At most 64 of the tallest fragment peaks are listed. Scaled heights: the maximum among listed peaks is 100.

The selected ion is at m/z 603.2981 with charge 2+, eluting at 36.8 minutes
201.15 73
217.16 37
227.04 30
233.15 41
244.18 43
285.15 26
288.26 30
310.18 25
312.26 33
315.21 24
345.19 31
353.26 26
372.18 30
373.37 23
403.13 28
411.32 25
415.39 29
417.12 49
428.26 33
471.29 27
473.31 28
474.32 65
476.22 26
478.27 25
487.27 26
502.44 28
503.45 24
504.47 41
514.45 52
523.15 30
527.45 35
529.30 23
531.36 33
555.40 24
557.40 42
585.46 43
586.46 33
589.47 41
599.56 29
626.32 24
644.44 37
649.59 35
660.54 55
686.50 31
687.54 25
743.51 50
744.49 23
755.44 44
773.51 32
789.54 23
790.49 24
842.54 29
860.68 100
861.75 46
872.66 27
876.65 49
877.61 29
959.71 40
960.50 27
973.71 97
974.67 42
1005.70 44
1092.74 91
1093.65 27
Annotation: 233.15 y2+ +VD; 474.32 y4+ +KL; 589.47 y5+ +D; 660.54 y6+ +A; 789.54 y7+ +E; 876.65 y8+ +S; 1005.70 y9+ +E; 1092.74 y10+ +S; 201.15 b2+ +IS; 417.12 b4+ +ES; 860.68 b8+; 973.71 b9+ +L; 312.26 b3-H2O+; 599.56 b6-H2O+; 842.54 b8-H2O+; 861.75 b8+ isotope; 877.61 y8+ isotope; 974.67 b9+ isotope; 1093.65 y10+ isotope
Potential peptides: {"ISESEADKLVD": "99%"}
Mods: none; Observed mass: 1204.582 Da; Termini: one end was not made by the enzyme; Order taken from the database: V10-D11

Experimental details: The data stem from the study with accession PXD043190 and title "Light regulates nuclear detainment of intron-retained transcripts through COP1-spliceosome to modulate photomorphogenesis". The material is from Arabidopsis thaliana. Experimental condition: genotype: DCS4 overexpression (Flag tag); treatment: immunoprecipitation bait DCS4 (Flag tag). Protease used: trypsin. How were the spectra acquired? On Orbitrap Fusion, using HCD. Fragments were measured at unit resolution, so match them within 0.5 m/z.